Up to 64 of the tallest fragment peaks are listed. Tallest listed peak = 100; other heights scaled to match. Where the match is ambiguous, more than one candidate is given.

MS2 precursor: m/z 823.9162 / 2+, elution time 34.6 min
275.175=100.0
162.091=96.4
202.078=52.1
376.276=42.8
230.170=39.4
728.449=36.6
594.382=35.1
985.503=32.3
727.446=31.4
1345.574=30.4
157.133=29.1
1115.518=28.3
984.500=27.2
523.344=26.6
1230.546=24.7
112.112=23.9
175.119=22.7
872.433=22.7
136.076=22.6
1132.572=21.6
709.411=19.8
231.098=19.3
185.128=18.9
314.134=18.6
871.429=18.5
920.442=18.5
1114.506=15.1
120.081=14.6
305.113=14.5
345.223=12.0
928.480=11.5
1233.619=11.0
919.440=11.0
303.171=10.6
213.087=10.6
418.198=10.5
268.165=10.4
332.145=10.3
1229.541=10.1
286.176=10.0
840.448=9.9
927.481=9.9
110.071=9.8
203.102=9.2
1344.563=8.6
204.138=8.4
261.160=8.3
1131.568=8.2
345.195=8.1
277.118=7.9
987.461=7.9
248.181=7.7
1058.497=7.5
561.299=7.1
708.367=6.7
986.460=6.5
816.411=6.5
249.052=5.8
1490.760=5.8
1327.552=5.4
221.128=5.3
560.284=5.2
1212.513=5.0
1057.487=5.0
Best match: AITETFGSMDAFK[TMT6plex] [99%]
Mods: a TMT 6/10/11-plex tag on K13; From protein: Superoxide dismutase (EU348_12600, A0A411DNS1); Protein positions: 118-130; Residues whose order the peaks leave open: A1-I2, E4-T5
Fragment matches:
275.175=100.0 (unknown)
162.091=96.4 (unknown)
202.078=52.1 (unknown)
376.276=42.8 (y1)
230.170=39.4 (cleaved tag)
728.449=36.6 (unknown)
594.382=35.1 (y3)
985.503=32.3 (y7 isotope)
727.446=31.4 (unknown)
1345.574=30.4 (unknown)
157.133=29.1 (a2)
1115.518=28.3 (unknown)
984.500=27.2 (y7)
523.344=26.6 (y2)
1230.546=24.7 (unknown)
112.112=23.9 (unknown)
175.119=22.7 (unknown)
872.433=22.7 (unknown)
136.076=22.6 (unknown)
1132.572=21.6 (unknown)
709.411=19.8 (y4)
231.098=19.3 (unknown)
185.128=18.9 (b2)
314.134=18.6 (internal TET-18)
871.429=18.5 (unknown)
920.442=18.5 (unknown)
1114.506=15.1 (unknown)
120.081=14.6 (imm. F)
305.113=14.5 (unknown)
345.223=12.0 (unknown)
928.480=11.5 (y6 isotope)
1233.619=11.0 (unknown)
919.440=11.0 (unknown)
303.171=10.6 (unknown)
213.087=10.6 (unknown)
418.198=10.5 (unknown)
268.165=10.4 (b3-18)
332.145=10.3 (internal TET)
1229.541=10.1 (unknown)
286.176=10.0 (b3)
840.448=9.9 (y5)
927.481=9.9 (y6)
110.071=9.8 (unknown)
203.102=9.2 (unknown)
1344.563=8.6 (unknown)
204.138=8.4 (unknown)
261.160=8.3 (unknown)
1131.568=8.2 (y8)
345.195=8.1 (unknown)
277.118=7.9 (unknown)
987.461=7.9 (unknown)
248.181=7.7 (unknown)
1058.497=7.5 (unknown)
561.299=7.1 (unknown)
708.367=6.7 (unknown)
986.460=6.5 (unknown)
816.411=6.5 (unknown)
249.052=5.8 (unknown)
1490.760=5.8 (unknown)
1327.552=5.4 (unknown)
221.128=5.3 (unknown)
560.284=5.2 (unknown)
1212.513=5.0 (unknown)
1057.487=5.0 (unknown)

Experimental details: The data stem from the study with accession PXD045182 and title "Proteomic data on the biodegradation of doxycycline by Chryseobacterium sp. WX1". The biological material was derived from Chryseobacterium sp. P567. Sample details: strain: WX1; material: cells; time: 24 h; medium: doxycycline degradation medium. The proteins underwent trypsin digestion. Measured on Orbitrap Exploris 480 (HCD).